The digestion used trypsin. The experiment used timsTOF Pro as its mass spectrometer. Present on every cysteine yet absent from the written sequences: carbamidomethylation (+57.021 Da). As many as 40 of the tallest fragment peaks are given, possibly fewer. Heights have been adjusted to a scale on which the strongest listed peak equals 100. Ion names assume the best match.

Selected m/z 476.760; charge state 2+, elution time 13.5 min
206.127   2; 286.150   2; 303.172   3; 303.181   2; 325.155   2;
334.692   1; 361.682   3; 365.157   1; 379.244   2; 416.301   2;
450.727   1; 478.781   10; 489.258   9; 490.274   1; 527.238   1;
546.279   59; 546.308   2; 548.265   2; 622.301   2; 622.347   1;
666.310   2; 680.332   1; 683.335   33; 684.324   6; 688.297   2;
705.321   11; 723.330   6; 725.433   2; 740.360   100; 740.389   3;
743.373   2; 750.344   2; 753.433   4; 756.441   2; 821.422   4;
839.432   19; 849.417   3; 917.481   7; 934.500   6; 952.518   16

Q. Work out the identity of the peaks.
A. y_2 +QR at 303.181, y_3 +W at 489.258, y_4 +G at 546.279, y_5 +H at 683.335, y_6 +G at 740.360, y_7 +V at 839.432, y_2-17 at 286.150, y_5-17 at 666.310, y_6-17 at 723.330, precursor at 952.518

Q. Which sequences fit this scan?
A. LVGHGWQR
Confidence in the match: 99%